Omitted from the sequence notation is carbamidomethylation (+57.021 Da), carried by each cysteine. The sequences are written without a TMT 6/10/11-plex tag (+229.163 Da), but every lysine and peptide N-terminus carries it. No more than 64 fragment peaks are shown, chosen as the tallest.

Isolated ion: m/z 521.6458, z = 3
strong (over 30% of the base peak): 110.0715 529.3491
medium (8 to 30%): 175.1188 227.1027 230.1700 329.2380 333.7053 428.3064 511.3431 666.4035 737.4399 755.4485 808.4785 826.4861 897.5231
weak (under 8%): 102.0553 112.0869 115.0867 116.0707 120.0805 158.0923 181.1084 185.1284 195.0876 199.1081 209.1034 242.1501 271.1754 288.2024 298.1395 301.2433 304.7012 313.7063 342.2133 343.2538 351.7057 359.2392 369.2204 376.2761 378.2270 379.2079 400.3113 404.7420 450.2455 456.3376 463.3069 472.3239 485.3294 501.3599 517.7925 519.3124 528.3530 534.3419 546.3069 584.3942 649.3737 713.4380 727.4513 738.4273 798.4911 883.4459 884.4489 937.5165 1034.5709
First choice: VVTPEAAHGLALR
Posterior probability: 99%
Monoisotopic mass: 1561.9143 Da
Mass error: +0.8 ppm
Intensity explained: 87%
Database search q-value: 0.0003
Protein: Dihydroorotate dehydrogenase (quinone), mitochondrial (DHODH, A0A8V0XXT5)
Position in protein: 41-53
Measured neutral mass: 1561.916 Da
Order not fixed by the main ion series: none
Ions assigned: 175.1188 [y1 +R]; 288.2024 [y2 +L]; 359.2392 [y3 +A]; 472.3239 [y4 +L]; 666.4035 [y6 +HG]; 333.7053 [y6(2+)]; 737.4399 [y7 +A]; 369.2204 [y7(2+)]; 808.4785 [y8 +A]; 404.7420 [y8(2+)]; 937.5165 [y9 +E]; 329.2380 [b1 +V]; 428.3064 [b2 +V]; 529.3491 [b3 +T]; 755.4485 [b5 +PE]; 826.4861 [b6 +A]; 897.5231 [b7 +A]; 517.7925 [b8(2+) +H]; 546.3069 [b9(2+) +G]; 158.0923 [y1-NH3]; 271.1754 [y2-NH3]; 342.2133 [y3-NH3]; 649.3737 [y6-NH3]; 511.3431 [b3-H2O]; 301.2433 [a1]; 400.3113 [a2]; 501.3599 [a3]; 727.4513 [a5]; 798.4911 [a6]; 181.1084 [AH-CO internal]; 185.1284 [LA internal]; 195.0876 [HG internal]; 199.1081 [TP internal]; 209.1034 [AH internal]; 227.1027 [PE internal]; 242.1501 [GLA internal]; 298.1395 [PEA internal]; 379.2079 [AHGL internal]; 102.0553 [immonium E]; 110.0715 [immonium H]; 112.0869 [immonium R-NH3]; 230.1700 [intact tag]

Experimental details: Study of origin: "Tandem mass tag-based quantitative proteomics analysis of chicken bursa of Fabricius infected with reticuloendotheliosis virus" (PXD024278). The sample was sourced from Gallus gallus. Sample details: strain: specific-pathogen-free chicken; material: bursa of Fabricius; fraction: 8. The digesting enzyme was trypsin. Which instrument and fragmentation? Q Exactive Plus and HCD.